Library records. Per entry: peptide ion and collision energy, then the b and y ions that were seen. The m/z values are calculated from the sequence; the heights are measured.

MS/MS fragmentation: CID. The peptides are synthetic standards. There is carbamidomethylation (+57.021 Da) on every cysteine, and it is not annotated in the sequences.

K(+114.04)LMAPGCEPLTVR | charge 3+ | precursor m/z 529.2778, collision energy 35
[175.119, 2] (y1+)
[274.187, 5] (y2+)
[293.190, 63] (y5++)
[328.183, 2] (b5++)
[356.229, 8] (b2+)
[357.711, 5] (y6++)
[375.235, 13] (y3+)
[436.710, 29] (b7++)
[437.726, 11] (y7++)
[466.237, 3] (y8++)
[487.270, 18] (b3+)
[488.319, 10] (y4+)
[501.231, 87] (b8++)
[514.763, 19] (y9++)
[550.282, 13] (y10++)
[558.307, 24] (b4+)
[585.372, 100] (y5+)
[606.299, 11] (b10++)
[615.802, 9] (y11++)
[656.823, 5] (b11++)
[706.357, 3] (b12++)
[712.381, 9] (b6+)
[714.414, 20] (y6+)
[872.412, 6] (b7+)
[874.445, 2] (y7+)
[1001.454, 18] (b8+)

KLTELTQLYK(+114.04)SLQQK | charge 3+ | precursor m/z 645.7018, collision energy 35
[242.186, 5] (b2+)
[258.661, 1] (y4++)
[275.171, 9] (y2+)
[343.234, 6] (b3+)
[403.230, 12] (y3+)
[407.737, 3] (b7++)
[423.246, 22] (y6++)
[464.279, 4] (b8++)
[472.277, 6] (b4+)
[504.777, 41] (y7++)
[516.314, 21] (y4+)
[545.811, 3] (b9++)
[561.319, 14] (y8++)
[585.361, 19] (b5+)
[603.346, 100] (y5+)
[625.349, 7] (y9++)
[666.880, 23] (b10++)
[675.872, 5] (y10++)
[686.408, 12] (b6+)
[710.396, 4] (b11++)
[732.414, 6] (y11++)
[766.938, 8] (b12++)
[796.936, 16] (y12++)
[814.467, 38] (b7+)
[830.967, 10] (b13++)
[845.484, 52] (y6+)
[847.460, 33] (y13++)
[894.996, 12] (b14++)
[904.002, 32] (y14++)
[927.551, 46] (b8+)
[1008.547, 30] (y7+)
[1090.614, 26] (b9+)
[1121.631, 7] (y8+)
[1249.690, 1] (y9+)

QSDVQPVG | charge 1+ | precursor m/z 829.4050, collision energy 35
[272.160, 13] (y3+)
[331.125, 4] (b3+)
[400.219, 14] (y4+)
[430.193, 16] (b4+)
[499.287, 2] (y5+)
[558.252, 100] (b5+)
[614.314, 2] (y6+)
[655.305, 4] (b6+)
[701.346, 1] (y7+)
[754.373, 45] (b7+)

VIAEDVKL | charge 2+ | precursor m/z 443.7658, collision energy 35
[132.102, 1] (y1+)
[213.160, 29] (b2+)
[260.197, 3] (y2+)
[284.197, 3] (b3+)
[359.265, 8] (y3+)
[378.219, 4] (b7++)
[394.232, 1] (y7++)
[413.239, 2] (b4+)
[474.292, 2] (y4+)
[528.266, 7] (b5+)
[603.335, 6] (y5+)
[627.335, 5] (b6+)
[674.372, 100] (y6+)
[755.430, 7] (b7+)
[787.456, 3] (y7+)

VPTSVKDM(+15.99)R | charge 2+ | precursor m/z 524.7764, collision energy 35
[175.119, 2] (y1+)
[197.128, 3] (b2+)
[298.176, 1] (b3+)
[322.154, 100] (y2+)
[376.192, 3] (y6++)
[385.208, 5] (b4+)
[426.716, 8] (y7++)
[437.181, 6] (y3+)
[475.242, 62] (y8++)
[484.277, 1] (b5+)
[565.276, 9] (y4+)
[612.372, 8] (b6+)
[664.345, 3] (y5+)
[727.398, 91] (b7+)
[751.377, 6] (y6+)
[852.424, 9] (y7+)
[949.477, 2] (y8+)